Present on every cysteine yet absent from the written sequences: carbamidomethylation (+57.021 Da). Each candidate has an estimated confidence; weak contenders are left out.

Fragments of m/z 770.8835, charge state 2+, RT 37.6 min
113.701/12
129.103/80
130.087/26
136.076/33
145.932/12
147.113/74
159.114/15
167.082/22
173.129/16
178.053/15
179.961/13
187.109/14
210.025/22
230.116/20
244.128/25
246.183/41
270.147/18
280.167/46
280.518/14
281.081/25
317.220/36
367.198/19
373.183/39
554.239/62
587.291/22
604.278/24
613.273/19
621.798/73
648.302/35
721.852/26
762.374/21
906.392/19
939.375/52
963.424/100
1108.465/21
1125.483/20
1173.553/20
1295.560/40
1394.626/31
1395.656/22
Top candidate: RTDGYSGSDVSVAVK [90%]
Calculated monoisotopic mass: 1539.7529 Da
Intensity explained: 46%
Backbone bonds with an ion: 6 of 14
Protein match: Vesicle-fusing ATPase (AXG93_1847s1450, A0A176VH70)
Protein positions: 717-731
Species: Marchantia polymorpha
Precursor neutral mass: 1539.752 Da
Order not fixed by the main ion series: R1-D3, G4-D9, V10-S11
Explained peaks:
147.113	y1
246.183	y2
317.220	y3
373.183	b3
939.375	b9
1125.483	b11
648.302	b13^2
129.103	y1-H2O
130.087	y1-NH3
1108.465	b11-NH3
554.239	b11-H2O^2
762.374	p-NH3^2
159.114	internal-VS-CO
187.109	internal-VS
136.076	imm. Y

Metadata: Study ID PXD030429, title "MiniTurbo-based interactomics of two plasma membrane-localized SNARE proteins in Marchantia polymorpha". Sample organism: Marchantia polymorpha. Digestion protease: trypsin. The fragmentation method was HCD, and the measurements were made on Q Exactive.